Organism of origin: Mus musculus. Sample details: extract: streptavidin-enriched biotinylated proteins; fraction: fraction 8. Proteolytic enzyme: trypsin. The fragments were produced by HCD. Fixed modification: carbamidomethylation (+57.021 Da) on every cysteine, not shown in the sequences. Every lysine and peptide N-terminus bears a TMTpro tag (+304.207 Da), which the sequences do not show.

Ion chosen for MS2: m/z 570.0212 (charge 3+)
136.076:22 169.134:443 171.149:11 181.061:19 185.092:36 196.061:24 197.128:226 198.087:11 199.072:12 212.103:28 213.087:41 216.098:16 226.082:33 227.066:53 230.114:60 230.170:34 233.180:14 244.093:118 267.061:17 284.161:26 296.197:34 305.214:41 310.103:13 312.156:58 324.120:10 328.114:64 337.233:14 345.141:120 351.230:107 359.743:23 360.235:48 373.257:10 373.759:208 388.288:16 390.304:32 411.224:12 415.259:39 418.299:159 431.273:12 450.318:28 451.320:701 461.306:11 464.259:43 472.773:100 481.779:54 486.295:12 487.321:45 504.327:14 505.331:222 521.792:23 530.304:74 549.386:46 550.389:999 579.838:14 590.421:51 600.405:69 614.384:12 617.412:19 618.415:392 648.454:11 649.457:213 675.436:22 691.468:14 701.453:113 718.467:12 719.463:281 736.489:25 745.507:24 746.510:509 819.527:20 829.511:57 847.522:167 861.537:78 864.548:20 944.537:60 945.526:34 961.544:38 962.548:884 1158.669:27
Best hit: LSLTQDPVVK
How sure: 99%
Alternative assignments: nothing close
Monoisotopic mass: 1707.0428 Da; Error: -0.6 ppm; Matched intensity: 84%; Backbone bonds with an ion: 9 of 9; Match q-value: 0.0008; From protein: Heat shock 70 kDa protein 4L (Hspa4l, P48722); Residues: 758-767; Organism: Mus musculus; Observed mass: 1707.042 Da
Annotation:
169.134 int(PV-CO)
185.092 int(DP-CO)
197.128 int(PV)
212.103 int(TQ-H2O)
213.087 int(DP)
216.098 int(QD-CO)
230.114 int(TQ)
244.093 int(QD)
296.197 int(PVV)
305.214 cleaved tag
312.156 int(DPV)
345.141 int(TQD)
373.759 y4++
390.304 a1
411.224 int(DPVV)
418.299 b1
431.273 y5++
451.320 y1
486.295 y6-H2O++
487.321 b2-H2O
505.331 b2
550.389 y2
590.421 a3
600.405 b3-H2O
618.415 b3
649.457 y3
691.468 a4
701.453 b4-H2O
719.463 b4
746.510 y4
819.527 a5
829.511 b5-H2O
847.522 b5
861.537 y5
944.537 b6-H2O
945.526 b6-NH3
962.548 b6
1158.669 b8